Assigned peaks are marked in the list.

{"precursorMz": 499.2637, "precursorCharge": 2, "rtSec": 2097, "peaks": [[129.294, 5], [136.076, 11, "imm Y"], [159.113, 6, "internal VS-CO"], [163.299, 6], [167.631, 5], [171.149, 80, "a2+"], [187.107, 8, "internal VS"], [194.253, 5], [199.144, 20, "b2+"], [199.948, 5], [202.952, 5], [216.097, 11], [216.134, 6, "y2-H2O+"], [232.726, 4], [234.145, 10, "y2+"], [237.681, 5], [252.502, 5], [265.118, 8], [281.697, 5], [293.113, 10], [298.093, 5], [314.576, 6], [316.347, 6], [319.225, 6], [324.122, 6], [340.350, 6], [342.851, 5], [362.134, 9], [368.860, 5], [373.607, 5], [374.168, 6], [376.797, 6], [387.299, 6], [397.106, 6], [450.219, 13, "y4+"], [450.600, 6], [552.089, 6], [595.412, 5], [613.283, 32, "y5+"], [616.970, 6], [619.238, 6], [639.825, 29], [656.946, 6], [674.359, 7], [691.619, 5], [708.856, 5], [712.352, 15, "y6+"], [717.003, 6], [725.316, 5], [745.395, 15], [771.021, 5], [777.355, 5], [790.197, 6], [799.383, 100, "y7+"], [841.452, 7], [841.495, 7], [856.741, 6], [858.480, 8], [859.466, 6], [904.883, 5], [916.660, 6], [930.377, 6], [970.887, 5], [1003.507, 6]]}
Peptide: VVSVYSESK (prob. 0.99)
Modified residues: none
Error: +0.1 ppm
Bond coverage: 5 of 8
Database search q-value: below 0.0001
Protein match: FAD-binding FR-type domain-containing protein (CHLRE_01g000350v5, A0A2K3E4N1)
Species: Chlamydomonas reinhardtii
Observed mass: 996.513 Da

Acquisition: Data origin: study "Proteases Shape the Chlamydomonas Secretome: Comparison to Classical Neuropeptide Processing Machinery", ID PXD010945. The sample originates from Chlamydomonas reinhardtii. The sample: material: soluble secretome of mating gametes; extract: SDS-PAGE gel slice, tryptic digest. The digesting enzyme was trypsin. For these measurements the instrument was Orbitrap Fusion.